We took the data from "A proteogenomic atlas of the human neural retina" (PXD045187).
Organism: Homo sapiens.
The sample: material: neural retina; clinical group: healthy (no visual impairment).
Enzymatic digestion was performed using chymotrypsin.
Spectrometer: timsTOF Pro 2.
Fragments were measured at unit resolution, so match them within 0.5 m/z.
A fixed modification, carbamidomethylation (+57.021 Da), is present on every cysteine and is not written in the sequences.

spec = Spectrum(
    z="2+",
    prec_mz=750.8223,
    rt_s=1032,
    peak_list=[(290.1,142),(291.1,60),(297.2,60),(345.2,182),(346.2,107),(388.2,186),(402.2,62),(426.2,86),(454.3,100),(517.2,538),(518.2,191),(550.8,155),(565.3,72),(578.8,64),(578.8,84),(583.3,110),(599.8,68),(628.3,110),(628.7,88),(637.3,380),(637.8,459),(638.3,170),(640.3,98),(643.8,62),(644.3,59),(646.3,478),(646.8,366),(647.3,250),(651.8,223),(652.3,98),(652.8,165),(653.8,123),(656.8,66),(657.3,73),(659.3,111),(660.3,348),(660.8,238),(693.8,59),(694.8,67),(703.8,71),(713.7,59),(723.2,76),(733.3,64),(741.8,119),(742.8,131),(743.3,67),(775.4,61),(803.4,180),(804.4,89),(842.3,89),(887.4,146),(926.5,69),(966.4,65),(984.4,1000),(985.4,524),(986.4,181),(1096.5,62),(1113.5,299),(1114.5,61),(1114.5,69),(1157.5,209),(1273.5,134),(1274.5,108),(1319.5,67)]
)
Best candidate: NLCEPNNKEGYY
Probability: 99%
Close rivals: none close
Modifications: only the fixed ones | Formula: C64H93N17O23S | Calculated monoisotopic mass: 1499.6351 Da | Backbone bonds with an ion: 9 of 11 | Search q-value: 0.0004 | Taxon: Homo sapiens | Residues the ladder does not order: K8-E9
Fragment matches: 345.2 -> y2, 388.2 -> b3, 402.2 -> y3, 517.2 -> b4, 518.2 -> b4 13C, 578.8 -> b10(2+), 628.3 -> y10-18(2+), 637.3 -> y10(2+), 659.3 -> y5, 660.3 -> b11(2+), 693.8 -> y11(2+), 741.8 -> precursor-18(2+), 842.3 -> b7, 887.4 -> y7, 966.4 -> y8-18, 984.4 -> y8, 985.4 -> y8 13C, 1096.5 -> y9-17, 1113.5 -> y9, 1114.5 -> y9 13C, 1273.5 -> y10, 1274.5 -> y10 13C, 1319.5 -> b11